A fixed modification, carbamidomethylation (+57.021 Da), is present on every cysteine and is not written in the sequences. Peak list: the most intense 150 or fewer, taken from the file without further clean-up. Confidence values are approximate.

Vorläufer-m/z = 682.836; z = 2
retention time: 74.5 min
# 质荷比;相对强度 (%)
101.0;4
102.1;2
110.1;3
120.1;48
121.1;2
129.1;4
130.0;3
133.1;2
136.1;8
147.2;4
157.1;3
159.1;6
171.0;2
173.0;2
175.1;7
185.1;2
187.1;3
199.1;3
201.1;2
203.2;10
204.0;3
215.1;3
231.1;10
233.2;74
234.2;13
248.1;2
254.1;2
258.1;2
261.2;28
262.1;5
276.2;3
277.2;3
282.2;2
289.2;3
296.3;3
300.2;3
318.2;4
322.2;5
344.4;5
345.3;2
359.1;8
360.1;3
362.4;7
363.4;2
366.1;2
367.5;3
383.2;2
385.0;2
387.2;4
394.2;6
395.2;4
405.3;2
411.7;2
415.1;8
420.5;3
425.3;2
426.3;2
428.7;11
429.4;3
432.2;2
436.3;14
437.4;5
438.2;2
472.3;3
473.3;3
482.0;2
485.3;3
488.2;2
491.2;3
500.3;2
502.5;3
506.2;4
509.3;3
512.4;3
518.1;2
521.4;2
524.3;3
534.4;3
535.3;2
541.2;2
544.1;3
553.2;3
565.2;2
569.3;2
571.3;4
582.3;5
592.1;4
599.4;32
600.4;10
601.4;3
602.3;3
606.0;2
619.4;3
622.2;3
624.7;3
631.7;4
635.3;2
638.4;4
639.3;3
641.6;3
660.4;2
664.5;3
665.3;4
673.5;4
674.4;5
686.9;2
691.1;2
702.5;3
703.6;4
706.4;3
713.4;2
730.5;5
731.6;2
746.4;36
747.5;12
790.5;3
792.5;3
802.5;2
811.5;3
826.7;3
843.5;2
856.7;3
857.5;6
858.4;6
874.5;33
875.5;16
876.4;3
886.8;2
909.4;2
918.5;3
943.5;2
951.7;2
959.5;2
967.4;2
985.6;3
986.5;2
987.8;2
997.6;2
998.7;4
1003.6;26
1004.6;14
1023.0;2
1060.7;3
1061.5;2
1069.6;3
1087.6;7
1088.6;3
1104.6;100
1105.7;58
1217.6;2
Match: FITEQFYNFR (confidence 99%)
Formula: C66H89N15O17
Monoisotopic mass: 1363.6561 Da
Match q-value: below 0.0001
Assignments: Imm-Y = 136.1, y(1) = 175.1, a(2) = 233.2, b(2) = 261.2, y(2) = 322.2, b(3) = 362.4, b(3) 13C = 363.4, y(3) = 436.3, y(3) 13C = 437.4, b(4) = 491.2, y(4)-NH3 = 582.3, y(4) = 599.4, y(4) 13C = 600.4, b(5) = 619.4, y(5) = 746.4, y(5) 13C = 747.5, y(6)-NH3 = 857.5, y(6) = 874.5, y(6) 13C = 875.5, y(7)-H2O = 985.6, y(7) = 1003.6, y(7) 13C = 1004.6, y(8) = 1104.6, y(8) 13C = 1105.7, y(9) = 1217.6

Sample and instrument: Source species: Toxoplasma gondii. The proteins had been digested by trypsin. Instrument = Orbitrap Eclipse. Low-resolution MS/MS; allow 0.5 m/z on fragment masses.